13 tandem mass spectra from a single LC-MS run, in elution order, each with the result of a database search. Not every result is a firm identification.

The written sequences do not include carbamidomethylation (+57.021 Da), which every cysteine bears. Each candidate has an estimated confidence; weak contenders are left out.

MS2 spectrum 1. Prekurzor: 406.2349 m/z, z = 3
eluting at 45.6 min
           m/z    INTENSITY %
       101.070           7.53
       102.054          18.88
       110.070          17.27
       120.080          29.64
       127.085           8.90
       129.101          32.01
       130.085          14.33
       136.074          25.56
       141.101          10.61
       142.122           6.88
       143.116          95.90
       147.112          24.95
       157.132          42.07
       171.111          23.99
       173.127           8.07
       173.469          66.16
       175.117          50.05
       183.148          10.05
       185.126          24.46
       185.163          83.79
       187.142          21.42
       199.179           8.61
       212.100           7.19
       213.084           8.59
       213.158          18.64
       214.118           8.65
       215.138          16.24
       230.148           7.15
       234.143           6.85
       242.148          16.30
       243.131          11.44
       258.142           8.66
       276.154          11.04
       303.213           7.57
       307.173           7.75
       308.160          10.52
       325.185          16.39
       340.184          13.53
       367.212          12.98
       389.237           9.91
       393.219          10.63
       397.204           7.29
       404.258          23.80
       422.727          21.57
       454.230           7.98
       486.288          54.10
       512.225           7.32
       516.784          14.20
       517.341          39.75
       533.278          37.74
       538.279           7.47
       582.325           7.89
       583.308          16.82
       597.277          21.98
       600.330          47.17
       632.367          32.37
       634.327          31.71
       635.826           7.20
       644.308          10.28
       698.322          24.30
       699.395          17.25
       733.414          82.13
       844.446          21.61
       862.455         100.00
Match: IAGIETDLTKR
Chance of being right: 0.99
Other candidates: none
Identified fragments:
ion	m/z
y1 +R	175.117
y2 +K	303.213
y3 +T	404.258
y4 +L	517.341
y5 +D	632.367
y6 +T	733.414
y6++	367.212
y7 +E	862.455
y9++ +GI	516.784
b2 +IA	185.126
b3 +G	242.148
y7-H2O	844.446
y7-H2O++	422.727
a2	157.132
Imm-E	102.054

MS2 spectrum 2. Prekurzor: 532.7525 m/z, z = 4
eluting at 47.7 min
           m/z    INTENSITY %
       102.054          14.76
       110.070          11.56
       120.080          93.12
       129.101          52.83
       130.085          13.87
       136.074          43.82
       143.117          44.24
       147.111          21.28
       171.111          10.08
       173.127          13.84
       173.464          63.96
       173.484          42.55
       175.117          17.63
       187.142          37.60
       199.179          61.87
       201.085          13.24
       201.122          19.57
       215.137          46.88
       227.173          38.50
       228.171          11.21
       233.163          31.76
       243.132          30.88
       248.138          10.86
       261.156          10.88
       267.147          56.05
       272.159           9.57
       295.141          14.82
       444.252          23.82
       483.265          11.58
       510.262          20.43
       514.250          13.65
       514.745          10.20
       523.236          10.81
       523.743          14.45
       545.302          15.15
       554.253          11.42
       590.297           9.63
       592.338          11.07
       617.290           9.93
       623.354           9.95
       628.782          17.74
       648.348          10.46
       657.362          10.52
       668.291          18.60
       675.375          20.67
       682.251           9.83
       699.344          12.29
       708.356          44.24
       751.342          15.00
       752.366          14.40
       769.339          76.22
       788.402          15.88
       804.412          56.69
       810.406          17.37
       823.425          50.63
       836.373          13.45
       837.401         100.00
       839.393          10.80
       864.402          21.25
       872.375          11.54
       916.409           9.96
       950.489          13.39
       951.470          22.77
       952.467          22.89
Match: AVTLAEESANDYIHHNTDK
Chance of being right: 0.90
Other candidates: none
Identified fragments:
ion	m/z
y1 +K	147.111
y6	751.342
y8++ +YI	514.250
y10++ +ND	628.782
y15++	872.375
b2 +AV	171.111
b3 +T	272.159
y1-H2O	129.101
y1-NH3	130.085
a2	143.117
Imm-E	102.054
Imm-H	110.070
Imm-Y	136.074

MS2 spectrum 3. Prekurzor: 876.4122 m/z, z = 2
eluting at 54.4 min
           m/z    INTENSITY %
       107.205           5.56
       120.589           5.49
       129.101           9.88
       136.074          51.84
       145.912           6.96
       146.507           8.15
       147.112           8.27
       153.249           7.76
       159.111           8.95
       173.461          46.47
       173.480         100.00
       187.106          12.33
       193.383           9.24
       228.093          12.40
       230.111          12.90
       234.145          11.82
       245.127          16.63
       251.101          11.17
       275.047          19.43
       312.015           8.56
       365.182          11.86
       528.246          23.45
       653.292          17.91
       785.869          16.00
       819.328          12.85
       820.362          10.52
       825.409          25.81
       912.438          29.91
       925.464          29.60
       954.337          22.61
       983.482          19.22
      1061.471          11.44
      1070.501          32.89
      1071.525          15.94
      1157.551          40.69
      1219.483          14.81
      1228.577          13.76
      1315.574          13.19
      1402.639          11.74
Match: VSYSSASSASPSIYMSK
Chance of being right: 0.99
Other candidates: none
Identified fragments:
ion	m/z
y1 +K	147.112
y2 +S	234.145
y3 +M	365.182
y4 +Y	528.246
y7 +PSI	825.409
y8 +S	912.438
y9 +A	983.482
y10 +S	1070.501
y11 +S	1157.551
y12 +A	1228.577
y14 +SS	1402.639
b2 +VS	187.106
y1-H2O	129.101
a2	159.111
internal SY	251.101
Imm-Y	136.074

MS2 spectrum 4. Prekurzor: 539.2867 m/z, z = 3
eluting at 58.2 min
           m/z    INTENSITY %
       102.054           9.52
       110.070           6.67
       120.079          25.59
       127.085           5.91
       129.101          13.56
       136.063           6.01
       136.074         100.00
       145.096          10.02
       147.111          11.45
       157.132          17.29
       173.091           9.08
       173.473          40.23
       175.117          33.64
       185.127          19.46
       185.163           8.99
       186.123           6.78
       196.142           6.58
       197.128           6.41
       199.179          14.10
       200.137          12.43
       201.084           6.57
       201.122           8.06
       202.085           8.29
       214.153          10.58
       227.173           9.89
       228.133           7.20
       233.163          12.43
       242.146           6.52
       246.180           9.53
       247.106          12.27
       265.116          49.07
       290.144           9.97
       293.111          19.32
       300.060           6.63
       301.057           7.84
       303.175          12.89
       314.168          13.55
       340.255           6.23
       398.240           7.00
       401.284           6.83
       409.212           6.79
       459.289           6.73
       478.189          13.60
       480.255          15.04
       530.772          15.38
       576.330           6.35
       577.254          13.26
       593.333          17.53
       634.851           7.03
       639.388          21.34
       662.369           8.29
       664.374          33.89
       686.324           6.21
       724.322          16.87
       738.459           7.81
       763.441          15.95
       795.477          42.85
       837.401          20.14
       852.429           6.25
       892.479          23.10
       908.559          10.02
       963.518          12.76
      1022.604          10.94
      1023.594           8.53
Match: YETAENLGVTHILR
Chance of being right: 0.99
Other candidates: none
Identified fragments:
ion	m/z
y1 +R	175.117
y3 +IL	401.284
y5 +TH	639.388
y6 +V	738.459
y7 +G	795.477
y7++	398.240
y8 +L	908.559
y9 +N	1022.604
y10++ +E	576.330
y12++ +TA	662.369
b2 +YE	293.111
a2	265.116
Imm-E	102.054
Imm-H	110.070
Imm-Y	136.074

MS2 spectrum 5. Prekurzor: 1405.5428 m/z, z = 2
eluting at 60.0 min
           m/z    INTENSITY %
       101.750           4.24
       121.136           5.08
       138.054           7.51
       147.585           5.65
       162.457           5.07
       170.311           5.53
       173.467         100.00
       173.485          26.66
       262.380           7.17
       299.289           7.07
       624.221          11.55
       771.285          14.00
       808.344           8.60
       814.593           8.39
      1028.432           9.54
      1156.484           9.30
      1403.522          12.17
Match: YYNCAGGNTYENSCGAGTVFDDSCK
Chance of being right: 0.60
Other candidates: none
Identified fragments:
ion	m/z
y5	624.221
y6 +F	771.285
y9 +GTV	1028.432
y11 +GA	1156.484

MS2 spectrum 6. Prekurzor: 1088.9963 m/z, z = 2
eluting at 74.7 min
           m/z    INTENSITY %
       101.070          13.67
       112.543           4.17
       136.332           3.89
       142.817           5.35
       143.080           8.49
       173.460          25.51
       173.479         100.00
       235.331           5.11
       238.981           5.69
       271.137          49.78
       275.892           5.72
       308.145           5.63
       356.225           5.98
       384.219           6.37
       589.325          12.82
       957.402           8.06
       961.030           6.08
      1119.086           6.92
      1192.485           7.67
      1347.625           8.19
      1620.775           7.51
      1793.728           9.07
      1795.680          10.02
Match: AAQIPYDVQYADIDYM(+15.99)ER
Chance of being right: 0.60
Other candidates: none
Identified fragments:
ion	m/z
y7	957.402
b2 +AA	143.080
b3 +Q	271.137
b4 +I	384.219
Imm-Q	101.070

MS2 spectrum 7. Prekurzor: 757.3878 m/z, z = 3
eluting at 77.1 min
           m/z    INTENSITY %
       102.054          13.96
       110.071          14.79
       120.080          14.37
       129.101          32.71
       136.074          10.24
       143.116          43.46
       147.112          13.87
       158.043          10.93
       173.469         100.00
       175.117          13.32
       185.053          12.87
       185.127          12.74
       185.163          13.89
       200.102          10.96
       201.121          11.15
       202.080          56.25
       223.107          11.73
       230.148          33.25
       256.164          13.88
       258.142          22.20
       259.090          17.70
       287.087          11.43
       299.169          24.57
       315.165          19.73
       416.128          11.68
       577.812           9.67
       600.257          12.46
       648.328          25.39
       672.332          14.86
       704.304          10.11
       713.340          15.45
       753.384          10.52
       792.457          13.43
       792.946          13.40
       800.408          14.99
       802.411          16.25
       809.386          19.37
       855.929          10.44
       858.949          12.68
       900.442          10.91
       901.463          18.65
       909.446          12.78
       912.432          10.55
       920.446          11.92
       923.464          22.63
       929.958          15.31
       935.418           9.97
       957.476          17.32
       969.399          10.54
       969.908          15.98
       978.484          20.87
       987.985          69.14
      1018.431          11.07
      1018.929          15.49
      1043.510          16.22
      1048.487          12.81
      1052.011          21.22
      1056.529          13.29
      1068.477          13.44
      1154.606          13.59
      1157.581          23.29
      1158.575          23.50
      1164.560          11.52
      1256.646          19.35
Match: SNLVEQHIQDVVVHYTFNK
Chance of being right: 0.90
Other candidates: none
Identified fragments:
ion	m/z
y1 +K	147.112
y5	672.332
y6 +H	809.386
y13++	800.408
y16++ +VEQ	978.484
b2 +SN	202.080
b3 +L	315.165
b10	1164.560
y1-H2O	129.101
y14-NH3++	855.929
y15-NH3++	920.446
b2-NH3	185.053
b16-NH3++	923.464
Imm-E	102.054
Imm-H	110.071
Imm-F	120.080
Imm-Y	136.074

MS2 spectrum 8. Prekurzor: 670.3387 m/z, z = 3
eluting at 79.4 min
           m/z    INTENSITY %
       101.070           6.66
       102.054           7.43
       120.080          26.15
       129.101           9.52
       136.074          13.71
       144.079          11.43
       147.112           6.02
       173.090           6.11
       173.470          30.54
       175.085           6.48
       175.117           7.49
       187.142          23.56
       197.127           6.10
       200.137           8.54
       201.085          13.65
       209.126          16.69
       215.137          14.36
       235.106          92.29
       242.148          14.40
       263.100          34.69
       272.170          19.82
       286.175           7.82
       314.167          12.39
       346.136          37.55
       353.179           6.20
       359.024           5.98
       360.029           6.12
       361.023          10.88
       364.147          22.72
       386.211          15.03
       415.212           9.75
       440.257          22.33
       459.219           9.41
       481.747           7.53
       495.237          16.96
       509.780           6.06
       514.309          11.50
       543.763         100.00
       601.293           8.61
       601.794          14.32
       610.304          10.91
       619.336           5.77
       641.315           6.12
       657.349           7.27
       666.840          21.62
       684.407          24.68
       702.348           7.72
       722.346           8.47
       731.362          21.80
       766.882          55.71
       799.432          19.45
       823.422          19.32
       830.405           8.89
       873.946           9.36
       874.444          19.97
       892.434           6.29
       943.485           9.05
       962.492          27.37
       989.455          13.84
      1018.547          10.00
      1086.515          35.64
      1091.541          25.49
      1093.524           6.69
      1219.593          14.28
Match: DFTLAELQEYDGLKNPR
Chance of being right: 0.99
Other candidates: none
Identified fragments:
ion	m/z
y1 +R	175.117
y2 +P	272.170
y3 +N	386.211
y4 +K	514.309
y6 +GL	684.407
y7 +D	799.432
y8 +Y	962.492
y8++	481.747
y9 +E	1091.541
y10 +Q	1219.593
y10++	610.304
y11++ +L	666.840
y12++ +E	731.362
y13++ +A	766.882
y14++ +L	823.422
y15++ +T	873.946
b2 +DF	263.100
b3 +T	364.147
y10-H2O++	601.293
y10-NH3++	601.794
b3-H2O	346.136
b4-H2O	459.219
a2	235.106
internal AE-CO	173.090
internal TL-CO	187.142
internal TL-H2O	197.127
internal AE	201.085
internal TL	215.137
internal LQ	242.148
internal TLA	286.175
internal LAE	314.167
internal TLAE	415.212
Imm-Q	101.070
Imm-E	102.054
Imm-F	120.080
Imm-Y	136.074

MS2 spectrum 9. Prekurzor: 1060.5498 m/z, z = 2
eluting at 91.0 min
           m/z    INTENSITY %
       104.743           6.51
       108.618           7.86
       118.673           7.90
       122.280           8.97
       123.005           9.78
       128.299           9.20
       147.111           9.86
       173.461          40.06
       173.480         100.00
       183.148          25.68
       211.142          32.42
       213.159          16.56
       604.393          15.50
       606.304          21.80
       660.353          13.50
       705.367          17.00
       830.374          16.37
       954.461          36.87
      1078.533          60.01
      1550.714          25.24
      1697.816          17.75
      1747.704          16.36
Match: VLPLFTNEQPFEVSVEGSK
Chance of being right: 0.90
Other candidates: none
Identified fragments:
ion	m/z
y1 +K	147.111
y6	606.304
y7 +V	705.367
y10 +PFE	1078.533
y14	1550.714
y17++ +PLF	954.461
b2 +VL	213.159

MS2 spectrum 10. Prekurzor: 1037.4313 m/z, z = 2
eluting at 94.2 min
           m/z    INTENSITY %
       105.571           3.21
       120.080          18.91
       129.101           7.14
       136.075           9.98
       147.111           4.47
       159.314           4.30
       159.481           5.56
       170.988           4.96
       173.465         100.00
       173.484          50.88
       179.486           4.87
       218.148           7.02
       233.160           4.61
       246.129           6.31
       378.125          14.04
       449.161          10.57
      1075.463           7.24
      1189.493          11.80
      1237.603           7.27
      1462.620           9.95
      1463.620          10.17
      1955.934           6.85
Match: DDFAYCLNCFCNLYAK
Chance of being right: 0.90
Other candidates: none
Identified fragments:
ion	m/z
y1 +K	147.111
y2 +A	218.148
y8	1075.463
y9 +N	1189.493
y11 +CL	1462.620
b3 +DDF	378.125
b4 +A	449.161
y1-H2O	129.101
Imm-F	120.080
Imm-Y	136.075
y11 isotope	1463.620

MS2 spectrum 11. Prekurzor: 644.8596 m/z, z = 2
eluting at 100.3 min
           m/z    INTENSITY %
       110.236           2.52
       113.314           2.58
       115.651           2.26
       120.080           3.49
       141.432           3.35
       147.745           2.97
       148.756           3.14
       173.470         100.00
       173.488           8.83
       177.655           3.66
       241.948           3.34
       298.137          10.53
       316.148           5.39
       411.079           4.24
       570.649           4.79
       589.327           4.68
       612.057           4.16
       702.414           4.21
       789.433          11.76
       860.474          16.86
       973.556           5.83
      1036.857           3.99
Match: DSLLASLLDSVR
Chance of being right: 0.90
Other candidates: none
Identified fragments:
ion	m/z
y5	589.327
y6 +L	702.414
y7 +S	789.433
y8 +A	860.474
y9 +L	973.556
b3 +DSL	316.148
b3-H2O	298.137

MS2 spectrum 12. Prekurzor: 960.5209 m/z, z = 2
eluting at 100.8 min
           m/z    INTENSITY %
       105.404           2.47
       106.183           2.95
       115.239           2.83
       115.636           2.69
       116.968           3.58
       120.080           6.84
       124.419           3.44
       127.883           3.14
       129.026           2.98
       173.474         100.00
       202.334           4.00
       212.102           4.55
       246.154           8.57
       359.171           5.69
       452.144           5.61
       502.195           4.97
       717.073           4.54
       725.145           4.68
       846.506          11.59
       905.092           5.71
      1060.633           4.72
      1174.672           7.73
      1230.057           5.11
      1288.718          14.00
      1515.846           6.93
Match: EAGFNLNNTIFQLLVAR
Chance of being right: 0.90
Other candidates: none
Identified fragments:
ion	m/z
y2 +AR	246.154
y7	846.506
y9 +TI	1060.633
y10 +N	1174.672
y11 +N	1288.718
y13 +NL	1515.846
Imm-F	120.080

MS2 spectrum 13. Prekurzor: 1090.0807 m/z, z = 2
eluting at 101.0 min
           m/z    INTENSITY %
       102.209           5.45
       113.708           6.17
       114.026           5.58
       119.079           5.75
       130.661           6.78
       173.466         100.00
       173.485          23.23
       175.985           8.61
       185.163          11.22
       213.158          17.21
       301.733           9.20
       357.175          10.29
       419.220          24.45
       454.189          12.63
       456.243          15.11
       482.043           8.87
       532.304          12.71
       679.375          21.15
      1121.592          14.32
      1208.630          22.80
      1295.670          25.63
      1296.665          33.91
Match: VIENLDSLSSLESLFLGTNK
Chance of being right: 0.90
Other candidates: none
Identified fragments:
ion	m/z
y4	419.220
y5 +L	532.304
y6 +F	679.375
y10	1121.592
y11 +S	1208.630
y12 +S	1295.670
b2 +VI	213.158
b4 +EN	456.243
a2	185.163
internal IEN	357.175
y12 isotope	1296.665

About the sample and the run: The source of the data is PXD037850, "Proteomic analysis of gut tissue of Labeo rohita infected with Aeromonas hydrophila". Derived from Labeo rohita. Sample conditions: material: intestine tissue; treatment: vehicle (PBS injection); time: 48 hours post infection. The sample was digested using trypsin. Acquired on Orbitrap Fusion with HCD.